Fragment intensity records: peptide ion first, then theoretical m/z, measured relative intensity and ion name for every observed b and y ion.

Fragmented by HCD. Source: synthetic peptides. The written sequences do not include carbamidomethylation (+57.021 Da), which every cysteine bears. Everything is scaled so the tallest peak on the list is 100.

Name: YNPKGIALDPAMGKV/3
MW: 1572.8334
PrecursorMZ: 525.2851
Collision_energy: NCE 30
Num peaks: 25
118.086 12 y1
246.181 8 y2
278.114 34 b2
301.670 100 y6^2+
303.203 15 y3
337.187 3 b6^2+
359.184 9 y7^2+
434.243 28 y4
486.761 3 b9^2+
503.261 13 b4
505.280 22 y5
560.283 3 b5
600.344 3 y12^2+
602.333 91 y6
648.871 22 y13^2+
664.837 4 b13^2+
673.367 9 b6
705.892 3 y14^2+
717.360 15 y7
744.404 24 b7
830.444 3 y8
857.488 5 b8
901.481 4 y9
972.515 21 b9
1071.587 3 y11

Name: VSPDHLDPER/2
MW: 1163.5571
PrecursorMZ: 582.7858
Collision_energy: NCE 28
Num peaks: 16
175.119 7 y1
187.108 6 b2
383.696 15 y6^2+
401.214 39 y3
441.209 3 y7^2+
489.736 100 y8^2+
516.241 8 y4
533.252 36 y9^2+
536.246 2 b5
629.325 8 y5
649.330 3 b6
764.357 15 b7
766.384 6 y6
881.411 4 y7
978.464 12 y8
990.453 2 b9

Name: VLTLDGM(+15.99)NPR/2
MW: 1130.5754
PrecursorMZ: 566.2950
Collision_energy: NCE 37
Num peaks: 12
175.119 5 y1
213.160 83 b2
272.172 26 y2
314.207 22 b3
386.215 11 y3
409.695 3 y7^2+
533.250 4 y4
590.271 64 y5
705.298 100 y6
818.383 38 y7
919.430 58 y8
1032.514 5 y9

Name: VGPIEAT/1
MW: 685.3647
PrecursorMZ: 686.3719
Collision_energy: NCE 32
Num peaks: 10
120.066 19 y1
157.097 4 b2
191.103 2 y2
254.150 100 b3
320.145 26 y3
367.234 43 b4
496.277 55 b5
530.282 85 y5
567.314 41 b6
587.304 18 y6

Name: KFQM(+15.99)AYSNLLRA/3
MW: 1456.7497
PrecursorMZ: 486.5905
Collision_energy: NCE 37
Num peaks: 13
202.618 6 b3^2+
246.156 24 y2
276.136 45 b4^2+
276.171 8 b2
359.240 79 y3
404.229 56 b3
472.324 49 y4
551.265 21 b4
586.367 55 y5
622.302 40 b5
673.399 100 y6
836.462 15 y7
986.440 6 b8

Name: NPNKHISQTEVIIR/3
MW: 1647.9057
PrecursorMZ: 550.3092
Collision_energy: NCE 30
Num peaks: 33
175.119 24 y1
212.103 15 b2
250.681 2 y4^2+
288.203 20 y2
296.154 5 b5^2+
326.146 1 b3
352.696 9 b6^2+
365.727 8 y6^2+
396.212 17 b7^2+
401.287 52 y3
429.756 3 y7^2+
454.241 9 b4
460.241 10 b8^2+
473.272 3 y8^2+
500.355 98 y4
510.765 7 b9^2+
575.286 16 b10^2+
591.300 11 b5
598.343 23 y10^2+
624.820 7 b11^2+
629.398 77 y5
662.391 16 y11^2+
681.362 3 b12^2+
704.384 9 b6
719.412 26 y12^2+
730.446 100 y6
767.939 36 y13^2+
791.416 6 b7
858.504 31 y7
919.474 2 b8
945.536 56 y8
1058.620 10 y9
1195.679 5 y10

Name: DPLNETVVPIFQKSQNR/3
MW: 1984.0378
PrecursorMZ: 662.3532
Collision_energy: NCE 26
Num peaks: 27
175.119 2 y1
213.087 29 b2
289.162 1 y2
326.171 33 b3
380.707 1 y6^2+
417.220 3 y3
440.214 19 b4
454.241 12 y7^2+
504.252 14 y4
559.309 78 y9^2+
569.257 23 b5
608.844 40 y10^2+
632.347 10 y5
658.378 35 y11^2+
670.304 7 b6
708.902 68 y12^2+
760.406 11 y6
769.373 7 b7
773.423 54 y13^2+
830.444 100 y14^2+
868.441 14 b8
886.986 22 y15^2+
907.474 12 y7
1020.559 2 y8
1078.578 1 b10
1117.611 48 y9
1216.680 5 y10

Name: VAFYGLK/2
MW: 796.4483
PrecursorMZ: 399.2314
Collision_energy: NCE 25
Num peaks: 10
147.113 4 y1
171.113 31 b2
260.197 3 y2
314.179 3 y5^2+
317.218 12 y3
318.181 2 b3
480.282 18 y4
481.245 1 b4
627.350 100 y5
698.387 98 y6

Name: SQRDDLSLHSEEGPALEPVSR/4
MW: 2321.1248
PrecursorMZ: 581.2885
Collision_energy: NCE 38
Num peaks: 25
175.119 14 y1
216.098 2 b2
229.640 18 y4^2+
262.151 16 y2
361.219 14 y3
372.199 2 b3
458.272 100 y4
487.226 2 b4
526.760 15 b9^2+
570.276 19 b10^2+
587.315 17 y5
602.253 10 b5
634.797 15 b11^2+
699.318 17 b12^2+
700.399 16 y6
715.337 4 b6
727.829 54 b13^2+
771.436 4 y7
776.355 16 b14^2+
802.369 7 b7
811.874 14 b15^2+
915.453 21 b8
1052.512 11 b9
1139.544 2 b10
1454.651 1 b13

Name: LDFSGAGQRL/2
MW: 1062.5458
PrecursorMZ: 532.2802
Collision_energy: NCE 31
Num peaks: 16
132.102 1 y1
229.118 40 b2
288.203 3 y2
344.690 2 y7^2+
376.187 6 b3
416.262 3 y3
418.225 4 y8^2+
463.219 1 b4
466.733 1 b9^2+
473.283 32 y4
544.320 19 y5
601.342 91 y6
688.374 100 y7
835.442 67 y8
932.458 3 b9
950.469 42 y9